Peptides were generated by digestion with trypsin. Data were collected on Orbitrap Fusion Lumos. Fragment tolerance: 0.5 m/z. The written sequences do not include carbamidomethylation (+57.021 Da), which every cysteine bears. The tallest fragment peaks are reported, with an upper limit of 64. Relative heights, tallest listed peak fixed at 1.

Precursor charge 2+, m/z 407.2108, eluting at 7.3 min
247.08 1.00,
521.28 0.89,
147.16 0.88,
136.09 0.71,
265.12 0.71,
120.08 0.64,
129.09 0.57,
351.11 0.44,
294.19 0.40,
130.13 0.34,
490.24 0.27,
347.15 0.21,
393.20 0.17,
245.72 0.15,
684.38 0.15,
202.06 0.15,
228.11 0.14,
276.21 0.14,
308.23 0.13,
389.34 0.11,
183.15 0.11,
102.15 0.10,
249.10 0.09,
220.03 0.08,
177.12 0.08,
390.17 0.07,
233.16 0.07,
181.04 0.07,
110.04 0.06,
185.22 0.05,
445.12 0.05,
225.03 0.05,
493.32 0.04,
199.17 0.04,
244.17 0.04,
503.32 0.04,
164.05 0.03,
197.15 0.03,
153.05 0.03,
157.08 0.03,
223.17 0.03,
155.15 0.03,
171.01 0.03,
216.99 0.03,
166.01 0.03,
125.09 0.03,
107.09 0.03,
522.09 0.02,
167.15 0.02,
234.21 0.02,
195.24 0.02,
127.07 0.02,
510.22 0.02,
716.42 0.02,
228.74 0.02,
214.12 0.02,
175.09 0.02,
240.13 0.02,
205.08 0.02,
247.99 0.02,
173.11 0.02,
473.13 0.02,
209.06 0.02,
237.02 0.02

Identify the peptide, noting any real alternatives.
EYIGGFK
Confidence: 99%
Runners-up: none

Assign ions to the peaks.
521.28 y5; 147.16 y1; 136.09 immonium Y; 265.12 a2; 120.08 immonium F; 129.09 y1-18; 351.11 y3; 294.19 y2; 684.38 y6; 276.21 y2-18; 102.15 a1; 445.12 b4-18; 522.09 y5+i

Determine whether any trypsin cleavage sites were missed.
No.

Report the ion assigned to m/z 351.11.
The peak at m/z 351.11 is the ion y3, which here means the last 3 residues (GFK), charge 1+.

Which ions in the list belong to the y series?
y1, y2, y3, y5 and y6.